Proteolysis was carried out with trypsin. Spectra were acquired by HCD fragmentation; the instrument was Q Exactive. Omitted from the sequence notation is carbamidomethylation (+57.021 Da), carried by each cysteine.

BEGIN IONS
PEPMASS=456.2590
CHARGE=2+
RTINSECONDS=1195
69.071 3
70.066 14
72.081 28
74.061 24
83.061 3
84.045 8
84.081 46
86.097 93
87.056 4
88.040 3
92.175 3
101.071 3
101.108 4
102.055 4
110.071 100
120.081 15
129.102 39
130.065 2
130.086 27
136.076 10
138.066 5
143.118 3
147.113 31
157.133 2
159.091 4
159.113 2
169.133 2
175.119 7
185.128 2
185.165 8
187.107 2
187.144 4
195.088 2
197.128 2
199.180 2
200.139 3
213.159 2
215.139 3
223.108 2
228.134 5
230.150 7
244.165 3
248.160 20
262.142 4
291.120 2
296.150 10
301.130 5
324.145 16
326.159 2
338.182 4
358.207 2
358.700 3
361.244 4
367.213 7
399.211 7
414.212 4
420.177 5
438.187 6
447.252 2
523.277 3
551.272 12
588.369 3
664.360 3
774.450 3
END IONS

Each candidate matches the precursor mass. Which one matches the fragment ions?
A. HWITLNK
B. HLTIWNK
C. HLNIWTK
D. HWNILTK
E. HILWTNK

D, HWNILTK. Matches (b and y ions) = 4 for A, 2 for B, 4 for C, 9 for D and 2 for E.

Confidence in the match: 99%
Fragment assignments: 74.06 is Imm-T; 84.08 is Imm-K-NH3; 86.10 is Imm-L/I; 87.06 is Imm-N; 101.11 is Imm-K; 110.07 is Imm-H; 129.10 is y(1)-H2O; 130.09 is y(1)-NH3; 147.11 is y(1); 159.09 is Imm-W; 187.14 is int LT-CO; 197.13 is int LT-H2O; 200.14 is int NI-CO; 215.14 is int LT; 228.13 is int NI; 230.15 is y(2)-H2O; 248.16 is y(2); 296.15 is a(2); 301.13 is int WN; 324.15 is b(2); 361.24 is y(3); 414.21 is int WNI; 420.18 is b(3)-H2O; 438.19 is b(3); 447.25 is parent-H2O 2+; 523.28 is a(4); 551.27 is b(4); 588.37 is y(5); 664.36 is b(5); 774.45 is y(6)